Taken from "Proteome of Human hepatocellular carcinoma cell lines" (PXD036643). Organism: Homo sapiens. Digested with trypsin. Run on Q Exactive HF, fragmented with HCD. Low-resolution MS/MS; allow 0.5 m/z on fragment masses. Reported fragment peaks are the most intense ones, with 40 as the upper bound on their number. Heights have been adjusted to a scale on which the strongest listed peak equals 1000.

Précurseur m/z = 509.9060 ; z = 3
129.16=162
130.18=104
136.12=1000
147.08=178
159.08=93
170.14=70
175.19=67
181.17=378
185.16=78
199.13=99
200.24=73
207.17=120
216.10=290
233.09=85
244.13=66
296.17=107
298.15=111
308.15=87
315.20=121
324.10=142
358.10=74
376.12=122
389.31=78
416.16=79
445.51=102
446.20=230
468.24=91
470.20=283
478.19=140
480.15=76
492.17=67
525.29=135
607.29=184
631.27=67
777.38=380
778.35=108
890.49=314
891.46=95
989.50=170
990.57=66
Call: YC(+57.02)SQVLGLHC(+57.02)YK, 99%
Calculated monoisotopic mass: 1526.7010 Da
Explained intensity: 57%
Cleavages seen: 7 of 11
Protein match: E3 ubiquitin/ISG15 ligase TRIM25 (TRIM25, Q14258)
Taxon: Homo sapiens
Neutral mass: 1526.696 Da
Specificity: one end was not made by the enzyme
Stretches of unproven order: Y1-C2, S3-Q4, G7-L8, C10-Y11
Interpreted peaks: imm. Y (136.12), y6 (777.38), y7 (890.49), y3 (470.20), y7++ (446.20), y4 (607.29), y1 (147.08), y8 (989.50), y1-H2O (129.16), b2 (324.10), b6++ (376.12), y6 iso1 (778.35), a2 (296.17), y7 iso1 (891.46), y6++ (389.31), y8 iso1 (990.57)